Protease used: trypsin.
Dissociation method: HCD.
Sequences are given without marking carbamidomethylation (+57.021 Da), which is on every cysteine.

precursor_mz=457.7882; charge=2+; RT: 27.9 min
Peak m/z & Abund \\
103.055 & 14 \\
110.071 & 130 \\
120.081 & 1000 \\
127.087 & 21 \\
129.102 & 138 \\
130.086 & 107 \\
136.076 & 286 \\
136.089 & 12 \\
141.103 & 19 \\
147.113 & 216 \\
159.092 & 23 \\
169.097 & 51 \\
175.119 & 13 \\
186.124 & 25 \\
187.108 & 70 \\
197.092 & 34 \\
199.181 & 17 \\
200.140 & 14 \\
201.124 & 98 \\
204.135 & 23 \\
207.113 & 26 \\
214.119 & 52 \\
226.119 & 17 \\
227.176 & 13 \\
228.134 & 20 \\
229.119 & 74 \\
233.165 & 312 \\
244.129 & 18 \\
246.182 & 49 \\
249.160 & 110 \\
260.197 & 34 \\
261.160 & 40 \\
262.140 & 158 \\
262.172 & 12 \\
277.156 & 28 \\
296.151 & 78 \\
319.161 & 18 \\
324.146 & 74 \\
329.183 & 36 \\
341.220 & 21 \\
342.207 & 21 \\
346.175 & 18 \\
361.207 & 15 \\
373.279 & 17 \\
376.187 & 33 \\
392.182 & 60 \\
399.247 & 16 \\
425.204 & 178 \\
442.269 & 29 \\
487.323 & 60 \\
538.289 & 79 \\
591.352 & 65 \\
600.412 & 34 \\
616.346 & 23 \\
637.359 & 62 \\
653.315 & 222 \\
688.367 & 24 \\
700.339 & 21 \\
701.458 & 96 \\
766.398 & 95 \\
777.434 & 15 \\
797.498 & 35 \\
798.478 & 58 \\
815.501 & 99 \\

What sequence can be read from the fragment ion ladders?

The precursor has m/z 457.7882 and charge 2+, which gives a neutral mass of 913.562 Da.

y ladder (C-terminus first), start = water + proton (19.018):
y1 147.113: +128.095 = K
y2 260.197: +113.084 = L/I
y3 373.279: +113.082 = L/I
y4 487.323: +114.044 = N
y5 600.412: +113.089 = L/I
y6 701.458: +101.046 = T
y7 815.501: +114.043 = N
From: last y ion; to: whole peptide (MH+); difference: 99.07 = V

Result: VNTINLLK, 913.560 Da (calculated). Caveat: nothing in these steps tells L from I.

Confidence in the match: secure
Explained peaks:
m/z 129.102: y1-H2O
m/z 130.086: y1-NH3
m/z 147.113: y1
m/z 186.124: a2
m/z 197.092: b2-NH3
m/z 214.119: b2
m/z 260.197: y2
m/z 373.279: y3
m/z 399.247: y7-H2O^2
m/z 487.323: y4
m/z 600.412: y5
m/z 701.458: y6
m/z 798.478: y7-NH3
m/z 815.501: y7